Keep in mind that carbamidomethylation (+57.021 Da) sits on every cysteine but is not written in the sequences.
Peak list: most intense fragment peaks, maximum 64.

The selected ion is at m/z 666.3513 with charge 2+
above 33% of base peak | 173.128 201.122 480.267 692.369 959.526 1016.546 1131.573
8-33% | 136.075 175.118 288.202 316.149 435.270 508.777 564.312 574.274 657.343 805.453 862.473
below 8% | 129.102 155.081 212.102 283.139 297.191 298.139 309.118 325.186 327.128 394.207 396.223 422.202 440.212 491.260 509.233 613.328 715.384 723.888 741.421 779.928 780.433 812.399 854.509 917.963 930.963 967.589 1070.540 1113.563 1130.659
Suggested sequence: SLDGPGLQEFIR (very high)
Elemental formula: C59H94N16O19; Monoisotopic mass: 1330.6881 Da; Precursor error: -0.1 ppm; Explained intensity: 86%; Cleavages seen: 10 of 11; Organism: Mycolicibacterium smegmatis; Order not fixed by the main ion series: S1-L2
Peaks accounted for: 175.118 (y1) | 288.202 (y2) | 435.270 (y3) | 564.312 (y4) | 692.369 (y5) | 805.453 (y6) | 862.473 (y7) | 959.526 (y8) | 480.267 (y8²⁺) | 1016.546 (y9) | 508.777 (y9²⁺) | 1131.573 (y10) | 201.122 (b2) | 316.149 (b3) | 1113.563 (y10-H2O) | 298.139 (b3-H2O) | 509.233 (b6-H2O) | 173.128 (a2) | 657.343 (p-H2O²⁺) | 155.081 (internal GP) | 212.102 (internal GPG) | 325.186 (internal GPGL) | 327.128 (internal DGPG) | 396.223 (internal PGLQ)

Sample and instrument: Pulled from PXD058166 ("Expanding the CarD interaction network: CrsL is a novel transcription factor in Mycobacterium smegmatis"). This one is from Mycolicibacterium smegmatis. Sample details: material: cells; genotype: ApeB-FLAG; treatment: anhydrotetracycline induction; dose: 10 ng/mL anhydrotetracycline; time: stationary phase (24 h); medium: Middlebrook 7H9 with 0.2% glycerol and 0.05% Tween 80; extract: anti-FLAG immunoprecipitation eluate. Proteolysis was carried out with trypsin. Tandem mass spectra were obtained on Orbitrap Fusion Lumos by means of HCD fragmentation.